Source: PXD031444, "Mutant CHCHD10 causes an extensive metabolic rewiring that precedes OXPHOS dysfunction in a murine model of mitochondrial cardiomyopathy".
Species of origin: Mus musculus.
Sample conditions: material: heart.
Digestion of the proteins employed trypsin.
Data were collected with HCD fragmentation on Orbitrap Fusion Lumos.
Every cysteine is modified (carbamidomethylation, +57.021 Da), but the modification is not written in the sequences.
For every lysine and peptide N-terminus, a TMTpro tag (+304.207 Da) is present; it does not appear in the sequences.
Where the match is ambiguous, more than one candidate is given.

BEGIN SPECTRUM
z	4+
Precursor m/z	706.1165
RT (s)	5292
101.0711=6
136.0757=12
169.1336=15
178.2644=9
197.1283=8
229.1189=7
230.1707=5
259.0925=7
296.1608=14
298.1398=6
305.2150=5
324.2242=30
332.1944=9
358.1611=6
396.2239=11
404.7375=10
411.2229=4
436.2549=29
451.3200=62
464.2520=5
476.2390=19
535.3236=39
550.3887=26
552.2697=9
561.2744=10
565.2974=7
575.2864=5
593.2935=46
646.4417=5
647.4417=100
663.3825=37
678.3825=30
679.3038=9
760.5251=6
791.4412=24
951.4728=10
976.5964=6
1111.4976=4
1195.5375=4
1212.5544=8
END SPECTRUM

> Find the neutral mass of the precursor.
Neutral mass = 4 × (m/z − 1.00728) = 2820.437 Da.

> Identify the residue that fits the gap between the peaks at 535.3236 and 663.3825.
The gap is 128.0589, which matches glutamine (Q), residue mass 128.0586.

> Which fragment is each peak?
451.3200 y1; 550.3887 y2; 647.4417 y3; 324.2242 y3 2+; 760.5251 y4; 976.5964 y6; 436.2549 b1; 535.3236 b2; 663.3825 b3; 791.4412 b4; 951.4728 b5; 1111.4976 b6; 1212.5544 b7; 169.1336 internal PV-CO; 197.1283 internal PV; 229.1189 internal VE; 259.0925 internal EE; 358.1611 internal VEE; 101.0711 imm. Q; 136.0757 imm. Y; 305.2150 intact tag

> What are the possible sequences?
MVQQCCTYVEEITDLPVK [very high]

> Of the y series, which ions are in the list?
y1, y2, y3, y4 and y6.